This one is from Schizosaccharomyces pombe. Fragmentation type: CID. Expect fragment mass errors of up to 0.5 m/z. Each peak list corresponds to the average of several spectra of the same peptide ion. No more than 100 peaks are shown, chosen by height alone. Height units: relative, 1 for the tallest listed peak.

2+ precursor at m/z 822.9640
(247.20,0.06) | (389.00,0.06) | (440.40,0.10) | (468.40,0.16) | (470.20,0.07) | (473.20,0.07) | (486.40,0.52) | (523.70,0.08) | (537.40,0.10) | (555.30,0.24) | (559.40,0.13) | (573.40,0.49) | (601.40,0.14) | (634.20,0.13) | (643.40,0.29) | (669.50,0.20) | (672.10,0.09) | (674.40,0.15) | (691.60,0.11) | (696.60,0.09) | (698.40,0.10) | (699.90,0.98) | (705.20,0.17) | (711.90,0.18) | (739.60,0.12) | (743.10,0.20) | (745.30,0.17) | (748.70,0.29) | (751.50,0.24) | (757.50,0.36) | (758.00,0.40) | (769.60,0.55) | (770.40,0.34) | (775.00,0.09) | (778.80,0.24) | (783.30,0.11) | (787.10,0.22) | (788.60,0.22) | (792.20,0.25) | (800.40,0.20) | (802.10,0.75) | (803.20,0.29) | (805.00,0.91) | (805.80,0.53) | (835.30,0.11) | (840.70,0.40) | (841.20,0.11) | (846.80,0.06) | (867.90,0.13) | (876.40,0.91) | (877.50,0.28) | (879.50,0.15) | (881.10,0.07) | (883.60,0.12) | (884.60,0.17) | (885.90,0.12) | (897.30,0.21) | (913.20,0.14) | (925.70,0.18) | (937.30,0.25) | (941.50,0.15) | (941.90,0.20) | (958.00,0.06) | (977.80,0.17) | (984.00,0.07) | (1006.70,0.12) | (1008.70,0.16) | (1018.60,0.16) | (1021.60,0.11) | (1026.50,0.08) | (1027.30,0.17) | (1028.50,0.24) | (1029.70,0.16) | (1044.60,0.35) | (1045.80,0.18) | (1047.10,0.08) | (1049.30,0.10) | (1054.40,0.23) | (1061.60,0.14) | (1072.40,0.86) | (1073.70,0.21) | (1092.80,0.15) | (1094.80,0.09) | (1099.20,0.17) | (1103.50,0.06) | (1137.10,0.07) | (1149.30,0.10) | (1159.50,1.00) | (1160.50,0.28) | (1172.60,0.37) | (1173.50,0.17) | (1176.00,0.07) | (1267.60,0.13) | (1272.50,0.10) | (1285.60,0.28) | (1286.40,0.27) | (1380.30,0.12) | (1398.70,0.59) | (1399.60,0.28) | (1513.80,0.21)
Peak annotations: 247.20 -> y2 +DI; 473.20 -> y4 +LL; 601.40 -> y5 +Q; 876.40 -> y8 +AGF; 1072.40 -> y10 +PV; 1159.50 -> y11 +S; 486.40 -> b5; 573.40 -> b6 +S; 769.60 -> b8 +PV; 840.70 -> b9 +A; 1044.60 -> b11 +GF; 1172.60 -> b12 +Q; 1285.60 -> b13 +L; 1398.70 -> b14 +L; 1513.80 -> b15 +D; 468.40 -> b5-H2O; 555.30 -> b6-H2O; 751.50 -> b8-H2O; 879.50 -> b10-H2O; 1026.50 -> b11-H2O; 770.40 -> b8 isotope; 877.50 -> y8 isotope; 1160.50 -> y11 isotope; 1173.50 -> b12 isotope; 1286.40 -> b13 isotope; 1399.60 -> b14 isotope
Top hit: LGTTLSPVAGFQLLDI 99%
Modifications: none
Elemental formula: C76H125N17O23
Calculated monoisotopic mass: 1643.9134 Da
Intensity explained: 40%
Protein: Sphingoid long chain base kinase 4 (lcb4, O14159)
Location: 443-458